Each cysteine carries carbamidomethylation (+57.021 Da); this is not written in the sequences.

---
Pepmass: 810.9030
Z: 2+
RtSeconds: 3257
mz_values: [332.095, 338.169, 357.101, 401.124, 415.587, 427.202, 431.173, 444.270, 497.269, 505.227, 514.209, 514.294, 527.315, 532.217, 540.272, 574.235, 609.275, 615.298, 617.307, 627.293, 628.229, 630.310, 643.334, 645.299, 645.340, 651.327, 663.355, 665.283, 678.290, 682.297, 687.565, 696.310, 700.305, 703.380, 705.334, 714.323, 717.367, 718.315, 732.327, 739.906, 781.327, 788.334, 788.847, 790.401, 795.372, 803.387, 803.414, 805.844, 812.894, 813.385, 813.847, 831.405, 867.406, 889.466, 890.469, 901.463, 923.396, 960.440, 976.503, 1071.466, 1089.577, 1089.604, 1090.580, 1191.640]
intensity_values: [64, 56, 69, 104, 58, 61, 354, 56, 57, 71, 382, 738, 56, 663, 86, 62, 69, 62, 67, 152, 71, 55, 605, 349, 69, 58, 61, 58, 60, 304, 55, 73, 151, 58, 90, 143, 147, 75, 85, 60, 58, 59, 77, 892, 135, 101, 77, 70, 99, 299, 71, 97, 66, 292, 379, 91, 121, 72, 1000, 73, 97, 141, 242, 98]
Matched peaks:
| m/z | ion |
|---|---|
| 514.294 | y4 |
| 643.334 | y5 |
| 790.401 | y6 |
| 889.466 | y7 |
| 976.503 | y8 |
| 1089.604 | y9 |
| 431.173 | b4 |
| 532.217 | b5 |
| 645.299 | b6 |
| 732.327 | b7 |
| 831.405 | b8 |
| 497.269 | y4-NH3 |
| 514.209 | b5-H2O |
| 627.293 | b6-H2O |
| 714.323 | b7-H2O |
| 813.385 | b8-H2O |
| 960.440 | b9-H2O |
| 617.307 | a6 |
Match: LSDDTISVFEPIER
Probability correct: 99%
Theoretical neutral mass: 1619.8043 Da
Precursor mass error: -7.9 ppm
Backbone bonds with an ion: 7 of 13
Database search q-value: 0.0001
Cleavage: one end was not made by the enzyme
Order not fixed by the main ion series: L1-D4, P11-R14

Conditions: Sample details: organism: Macaca fascicularis; material: sperm. Digestion of the proteins employed trypsin. Analysis was carried out on timsTOF Pro.